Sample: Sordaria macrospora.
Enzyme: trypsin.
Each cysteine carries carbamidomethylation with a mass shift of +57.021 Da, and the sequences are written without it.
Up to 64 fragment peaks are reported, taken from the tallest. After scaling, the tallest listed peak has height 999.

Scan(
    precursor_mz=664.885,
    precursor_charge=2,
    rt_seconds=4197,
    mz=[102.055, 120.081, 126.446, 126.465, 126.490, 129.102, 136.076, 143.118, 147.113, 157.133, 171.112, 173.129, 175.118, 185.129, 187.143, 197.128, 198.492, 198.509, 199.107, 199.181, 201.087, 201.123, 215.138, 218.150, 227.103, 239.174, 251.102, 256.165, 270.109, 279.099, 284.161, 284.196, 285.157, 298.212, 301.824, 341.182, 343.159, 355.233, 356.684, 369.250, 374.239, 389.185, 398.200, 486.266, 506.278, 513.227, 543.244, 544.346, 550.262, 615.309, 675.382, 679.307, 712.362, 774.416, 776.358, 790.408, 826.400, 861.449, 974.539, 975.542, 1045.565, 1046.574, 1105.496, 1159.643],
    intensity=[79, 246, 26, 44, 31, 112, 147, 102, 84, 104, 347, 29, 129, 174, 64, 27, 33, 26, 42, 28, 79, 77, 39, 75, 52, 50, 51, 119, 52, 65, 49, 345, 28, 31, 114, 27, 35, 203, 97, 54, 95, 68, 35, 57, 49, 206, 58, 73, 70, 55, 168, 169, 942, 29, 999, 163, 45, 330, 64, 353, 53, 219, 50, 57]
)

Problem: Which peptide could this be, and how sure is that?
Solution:
- VALALADMGIGVAK: 99%

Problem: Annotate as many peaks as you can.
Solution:
ion	m/z
b2	171.112
b3	284.196
y9	861.449
b4	355.233
y7	675.382
y8	790.408
int. ALA	256.165
y1-H2O	129.102
a2	143.118
y4	374.239
y1	147.113
y2-NH3	201.123
y2	218.150
y6	544.346
y10	974.539
int. ALAL	369.250
y11	1045.565
int. LAL	298.212

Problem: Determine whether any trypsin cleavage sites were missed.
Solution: No missed sites.

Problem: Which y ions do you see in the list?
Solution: y1, y2, y4, y6, y7, y8, y9, y10 and y11.

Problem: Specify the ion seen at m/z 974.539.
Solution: At m/z 974.539: y10, corresponding to the last 10 residues (LADMGIGVAK), charge 1+.

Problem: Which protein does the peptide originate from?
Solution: Fe2OG dioxygenase domain-containing protein (SMACR_07642, A0A8S9A0T8), residues 818 to 831.